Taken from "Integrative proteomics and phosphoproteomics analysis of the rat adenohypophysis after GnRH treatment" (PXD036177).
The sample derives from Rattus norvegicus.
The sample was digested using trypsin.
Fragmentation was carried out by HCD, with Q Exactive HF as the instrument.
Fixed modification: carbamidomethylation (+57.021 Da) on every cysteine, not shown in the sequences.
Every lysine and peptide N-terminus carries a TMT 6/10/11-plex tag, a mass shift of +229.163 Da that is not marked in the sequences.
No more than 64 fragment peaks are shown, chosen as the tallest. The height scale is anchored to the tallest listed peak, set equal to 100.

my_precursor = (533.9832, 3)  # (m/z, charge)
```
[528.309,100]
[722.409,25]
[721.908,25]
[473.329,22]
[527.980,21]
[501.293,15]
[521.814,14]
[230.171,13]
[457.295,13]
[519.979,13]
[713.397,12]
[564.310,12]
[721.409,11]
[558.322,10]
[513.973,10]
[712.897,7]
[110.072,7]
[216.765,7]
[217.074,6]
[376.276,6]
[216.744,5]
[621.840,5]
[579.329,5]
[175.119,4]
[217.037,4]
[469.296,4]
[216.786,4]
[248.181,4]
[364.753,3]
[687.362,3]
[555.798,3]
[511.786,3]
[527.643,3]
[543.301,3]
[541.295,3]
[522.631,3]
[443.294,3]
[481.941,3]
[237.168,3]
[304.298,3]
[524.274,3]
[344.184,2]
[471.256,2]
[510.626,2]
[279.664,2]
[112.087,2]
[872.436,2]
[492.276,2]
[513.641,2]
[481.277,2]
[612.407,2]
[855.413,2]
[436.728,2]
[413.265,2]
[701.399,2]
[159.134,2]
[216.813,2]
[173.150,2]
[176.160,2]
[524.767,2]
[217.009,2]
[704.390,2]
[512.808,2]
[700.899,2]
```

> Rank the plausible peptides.
- GRDEANVRPK (prob. 0.99)

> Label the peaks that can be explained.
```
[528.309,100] [precursor-NH3^3+]
[722.409,25] [n/a]
[721.908,25] [n/a]
[473.329,22] [y2]
[527.980,21] [precursor-H2O^3+]
[501.293,15] [n/a]
[521.814,14] [y7^2+]
[230.171,13] [intact tag]
[457.295,13] [y6^2+]
[519.979,13] [n/a]
[713.397,12] [n/a]
[564.310,12] [b8^2+]
[721.409,11] [n/a]
[558.322,10] [b3]
[513.973,10] [n/a]
[712.897,7] [n/a]
[110.072,7] [n/a]
[216.765,7] [n/a]
[217.074,6] [n/a]
[376.276,6] [y1]
[216.744,5] [n/a]
[621.840,5] [n/a]
[579.329,5] [y8^2+]
[175.119,4] [n/a]
[217.037,4] [n/a]
[469.296,4] [n/a]
[216.786,4] [n/a]
[248.181,4] [n/a]
[364.753,3] [y4^2+]
[687.362,3] [b4]
[555.798,3] [b8-NH3^2+]
[511.786,3] [n/a]
[527.643,3] [n/a]
[543.301,3] [n/a]
[541.295,3] [b3-NH3]
[522.631,3] [n/a]
[443.294,3] [b2]
[481.941,3] [n/a]
[237.168,3] [y2^2+]
[304.298,3] [n/a]
[524.274,3] [n/a]
[344.184,2] [b4^2+]
[471.256,2] [n/a]
[510.626,2] [n/a]
[279.664,2] [b3^2+]
[112.087,2] [immonium R-NH3]
[872.436,2] [b6]
[492.276,2] [n/a]
[513.641,2] [n/a]
[481.277,2] [n/a]
[612.407,2] [y3-NH3]
[855.413,2] [b6-NH3]
[436.728,2] [b6^2+]
[413.265,2] [y5-NH3^2+]
[701.399,2] [n/a]
[159.134,2] [n/a]
[216.813,2] [n/a]
[173.150,2] [n/a]
[176.160,2] [n/a]
[524.767,2] [n/a]
[217.009,2] [n/a]
[704.390,2] [n/a]
[512.808,2] [y7-H2O^2+]
[700.899,2] [n/a]
```

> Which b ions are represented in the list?
b2, b3, b4, b6 and b8.